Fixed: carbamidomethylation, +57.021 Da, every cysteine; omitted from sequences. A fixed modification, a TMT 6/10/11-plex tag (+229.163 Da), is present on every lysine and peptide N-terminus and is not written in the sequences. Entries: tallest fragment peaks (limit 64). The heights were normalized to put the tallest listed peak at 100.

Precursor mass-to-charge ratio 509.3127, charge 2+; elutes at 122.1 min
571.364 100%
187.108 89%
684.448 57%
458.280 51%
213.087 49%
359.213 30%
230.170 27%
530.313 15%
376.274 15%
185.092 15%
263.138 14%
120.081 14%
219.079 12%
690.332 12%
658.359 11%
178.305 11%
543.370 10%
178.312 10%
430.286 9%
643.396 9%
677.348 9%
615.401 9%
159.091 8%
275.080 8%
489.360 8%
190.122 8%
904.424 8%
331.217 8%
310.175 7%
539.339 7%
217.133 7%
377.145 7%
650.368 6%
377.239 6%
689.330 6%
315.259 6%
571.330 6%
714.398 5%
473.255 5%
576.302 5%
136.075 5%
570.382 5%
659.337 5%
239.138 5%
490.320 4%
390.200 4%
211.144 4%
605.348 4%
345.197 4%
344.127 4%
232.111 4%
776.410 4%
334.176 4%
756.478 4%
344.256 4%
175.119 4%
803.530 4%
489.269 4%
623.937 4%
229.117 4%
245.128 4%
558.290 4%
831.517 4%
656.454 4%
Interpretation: EVLLFPA
Reliability: very likely, 85%
Competing matches: other (long shot, 15%)
Precursor error: -0.1 ppm
Intensity explained: 52%
Bonds covered: 5 of 6
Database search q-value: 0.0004
Protein match: Lysine--tRNA ligase (Kars1, Q99MN1)
Residues: 564-570
Neutral mass: 1016.611 Da
Residues the ladder does not order: P6-A7
Assignments: immonium F 120.08, y2+ 187.11, FP-CO internal 217.13, cleaved tag 230.17, FP internal 245.13, a1+ 331.22, y3+ 334.18, b1+ 359.21, a2+ 430.29, b2+ 458.28, a3+ 543.37, b3+ 571.36, a4+ 656.45, b4+ 684.45, b5+ 831.52

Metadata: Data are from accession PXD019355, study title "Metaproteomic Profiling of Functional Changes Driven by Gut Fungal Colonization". The sample was prepared from Mus musculus. The sample: material: jejunal tissue. Protease for the digest: trypsin. Instrument: Orbitrap Fusion Lumos; fragmentation: HCD.